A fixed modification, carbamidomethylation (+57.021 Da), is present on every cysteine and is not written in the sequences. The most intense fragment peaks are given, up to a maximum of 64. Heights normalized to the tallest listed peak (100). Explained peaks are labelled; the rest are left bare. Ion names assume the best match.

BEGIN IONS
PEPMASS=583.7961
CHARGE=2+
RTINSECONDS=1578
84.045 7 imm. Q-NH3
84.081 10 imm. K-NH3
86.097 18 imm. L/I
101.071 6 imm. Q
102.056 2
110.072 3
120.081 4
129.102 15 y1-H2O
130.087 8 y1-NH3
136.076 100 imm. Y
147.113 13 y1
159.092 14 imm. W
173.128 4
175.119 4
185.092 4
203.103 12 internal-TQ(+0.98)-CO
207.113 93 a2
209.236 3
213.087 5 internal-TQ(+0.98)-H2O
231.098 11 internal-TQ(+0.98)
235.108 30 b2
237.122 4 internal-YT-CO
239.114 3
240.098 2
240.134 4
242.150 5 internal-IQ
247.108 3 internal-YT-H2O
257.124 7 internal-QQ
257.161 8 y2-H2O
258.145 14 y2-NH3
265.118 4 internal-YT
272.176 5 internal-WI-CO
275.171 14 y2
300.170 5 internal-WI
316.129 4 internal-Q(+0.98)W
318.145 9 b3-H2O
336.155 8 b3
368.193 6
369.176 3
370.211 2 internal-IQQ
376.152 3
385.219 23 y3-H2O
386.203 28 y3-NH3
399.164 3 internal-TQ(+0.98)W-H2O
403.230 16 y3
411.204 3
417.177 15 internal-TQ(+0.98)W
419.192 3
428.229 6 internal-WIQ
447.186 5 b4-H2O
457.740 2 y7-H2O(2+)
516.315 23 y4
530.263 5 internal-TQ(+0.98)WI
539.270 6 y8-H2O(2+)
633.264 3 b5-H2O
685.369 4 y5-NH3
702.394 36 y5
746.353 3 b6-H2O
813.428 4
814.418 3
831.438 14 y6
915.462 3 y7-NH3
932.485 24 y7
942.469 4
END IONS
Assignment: AYTQ(+0.98)WIQQK
Confidence in the match: near certain, 99%
Formula: C54H79N13O16; Error: +0.7 ppm; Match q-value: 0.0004; Residues whose order the peaks leave open: A1-Y2

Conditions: Taxon: Ursus arctos arctos. Conditions of this sample: material: blood plasma (EDTA); extract: 50K MWCO filter permeate. Protease used: trypsin. MS instrument: Q Exactive HF | fragmentation: HCD.